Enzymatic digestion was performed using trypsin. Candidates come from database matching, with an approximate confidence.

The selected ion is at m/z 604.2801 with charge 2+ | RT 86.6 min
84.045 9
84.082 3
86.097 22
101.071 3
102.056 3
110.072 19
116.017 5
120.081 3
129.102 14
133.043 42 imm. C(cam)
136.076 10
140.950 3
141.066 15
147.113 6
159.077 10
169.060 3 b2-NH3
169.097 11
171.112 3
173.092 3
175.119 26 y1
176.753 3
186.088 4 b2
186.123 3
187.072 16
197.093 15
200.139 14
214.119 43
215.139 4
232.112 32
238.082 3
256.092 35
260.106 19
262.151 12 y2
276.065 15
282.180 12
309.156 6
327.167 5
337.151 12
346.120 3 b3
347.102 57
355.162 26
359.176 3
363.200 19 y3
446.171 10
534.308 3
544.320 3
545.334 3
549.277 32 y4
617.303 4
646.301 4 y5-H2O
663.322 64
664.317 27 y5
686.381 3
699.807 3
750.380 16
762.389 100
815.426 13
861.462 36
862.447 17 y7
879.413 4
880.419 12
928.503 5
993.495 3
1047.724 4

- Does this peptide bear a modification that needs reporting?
  Yes, specifically carbamidomethylation on C3.

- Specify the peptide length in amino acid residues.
  It contains 10 residues.

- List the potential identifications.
  ANC[Carbamidomethyl]VVDWTSR
Assignment confidence: 0.99

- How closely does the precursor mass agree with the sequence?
  Computed m/z 604.2799, giving +0.4 ppm error.

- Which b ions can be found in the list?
  b2 and b3.

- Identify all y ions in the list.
  y1, y2, y3, y4, y5 and y7.